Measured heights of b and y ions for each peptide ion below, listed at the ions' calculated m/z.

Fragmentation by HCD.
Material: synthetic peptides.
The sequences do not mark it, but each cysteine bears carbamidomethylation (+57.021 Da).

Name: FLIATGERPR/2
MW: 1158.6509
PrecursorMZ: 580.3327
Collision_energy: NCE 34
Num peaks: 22
175.119 33 y1
261.160 100 b2
272.172 29 y2
307.672 3 y5^2
358.196 4 y6^2
374.244 19 b3
393.714 14 y7^2
428.273 21 y3
445.281 4 b4
450.257 56 y8^2
506.799 29 y9^2
546.329 1 b5
557.315 3 y4
603.350 4 b6
614.337 16 y5
715.385 35 y6
732.393 2 b7
786.422 63 y7
888.494 11 b8
899.506 44 y8
985.547 4 b9
1012.590 4 y9

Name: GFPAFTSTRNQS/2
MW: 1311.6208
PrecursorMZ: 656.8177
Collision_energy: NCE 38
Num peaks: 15
106.050 3 y1
205.097 11 b2
234.108 2 y2
302.150 21 b3
348.151 4 y3
373.187 9 b4
504.252 9 y4
554.773 5 y10^2
605.300 19 y5
692.332 51 y6
708.335 2 b7
793.380 87 y7
940.448 100 y8
1011.485 67 y9
1108.538 25 y10

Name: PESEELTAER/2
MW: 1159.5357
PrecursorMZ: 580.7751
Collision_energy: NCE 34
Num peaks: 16
175.119 100 y1
227.103 36 b2
304.162 30 y2
314.135 8 b3
375.199 10 y3
467.727 7 y8^2
476.246 20 y4
532.249 8 y9^2
572.220 5 b5
589.330 25 y5
718.373 24 y6
786.352 32 b7
847.416 13 y7
857.389 49 b8
934.448 76 y8
1063.490 45 y9

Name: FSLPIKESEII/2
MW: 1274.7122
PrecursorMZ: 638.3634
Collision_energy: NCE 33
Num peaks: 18
132.102 81 y1
235.108 60 b2
245.186 35 y2
348.192 5 b3
445.245 10 b4
464.771 21 y8^2
516.274 3 b9^2
558.329 6 b5
572.816 3 b10^2
718.398 30 y6
815.466 16 b7
831.482 10 y7
902.498 14 b8
928.535 94 y8
1031.541 100 b9
1041.619 6 y9
1128.651 3 y10
1144.625 14 b10

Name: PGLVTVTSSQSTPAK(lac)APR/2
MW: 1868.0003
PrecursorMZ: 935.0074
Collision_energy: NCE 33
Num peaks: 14
155.081 61 b2
175.119 36 y1
268.166 100 b3
272.172 13 y2
343.209 20 y3
367.234 50 b4
468.282 26 b5
711.415 37 y6
899.495 29 y8
1114.585 34 y10
1201.617 34 y11
1302.665 55 y12
1401.733 23 y13
1502.781 24 y14

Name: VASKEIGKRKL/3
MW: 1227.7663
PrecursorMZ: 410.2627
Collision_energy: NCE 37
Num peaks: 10
171.113 19 b2
260.197 8 y2
416.298 13 y3
486.322 24 y8^2
529.838 26 y9^2
544.393 12 y4
565.356 31 y10^2
601.414 100 y5
714.498 94 y6
843.541 93 y7

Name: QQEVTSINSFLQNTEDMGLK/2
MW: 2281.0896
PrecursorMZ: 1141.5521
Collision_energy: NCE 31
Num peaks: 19
147.113 33 y1
257.124 67 b2
260.197 10 y2
317.218 62 y3
386.167 85 b3
448.259 75 y4
485.235 42 b4
563.286 54 y5
692.328 40 y6
793.376 46 y7
907.419 100 y8
1035.478 92 y9
1148.562 85 y10
1295.630 46 y11
1382.662 52 y12
1496.705 98 y13
1609.789 8 y14
1696.821 13 y15
1797.869 12 y16

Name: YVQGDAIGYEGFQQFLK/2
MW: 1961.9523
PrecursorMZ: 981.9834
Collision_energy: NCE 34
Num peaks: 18
147.113 20 y1
260.197 11 y2
263.139 22 b2
391.198 16 b3
407.265 20 y3
535.324 22 y4
563.246 8 b5
634.283 8 b6
663.382 19 y5
810.451 7 y6
867.472 40 y7
996.515 25 y8
1159.578 17 y9
1216.600 100 y10
1329.684 26 y11
1400.721 13 y12
1515.748 6 y13
1572.769 23 y14